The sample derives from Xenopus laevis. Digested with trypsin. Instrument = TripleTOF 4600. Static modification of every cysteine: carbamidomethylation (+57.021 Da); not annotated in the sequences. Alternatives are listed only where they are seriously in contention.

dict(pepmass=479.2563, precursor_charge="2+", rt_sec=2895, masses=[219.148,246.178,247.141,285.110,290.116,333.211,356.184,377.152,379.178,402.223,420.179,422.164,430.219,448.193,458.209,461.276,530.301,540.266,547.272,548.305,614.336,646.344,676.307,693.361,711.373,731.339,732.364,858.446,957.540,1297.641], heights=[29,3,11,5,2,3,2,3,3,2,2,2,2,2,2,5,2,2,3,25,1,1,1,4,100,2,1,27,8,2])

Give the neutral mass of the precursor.
The calculation (m/z − 1.00728) × 2 returns 956.498 Da.

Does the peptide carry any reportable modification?
The answer is no.

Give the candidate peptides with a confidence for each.
VFYSGASVK [99%]

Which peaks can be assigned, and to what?
246.18: y2, 333.21: y3, 461.28: y5, 548.31: y6, 711.37: y7, 356.18: y7++, 858.45: y8, 247.14: b2, 530.30: y6-H2O, 693.36: y7-H2O, 219.15: a2

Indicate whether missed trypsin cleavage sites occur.
None.

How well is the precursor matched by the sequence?
Calculated m/z: 479.2556; error: +1.4 ppm.

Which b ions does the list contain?
b2.

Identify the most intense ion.
Ion y7 is the peak at m/z 711.373: the last 7 residues (YSGASVK), charge 1+.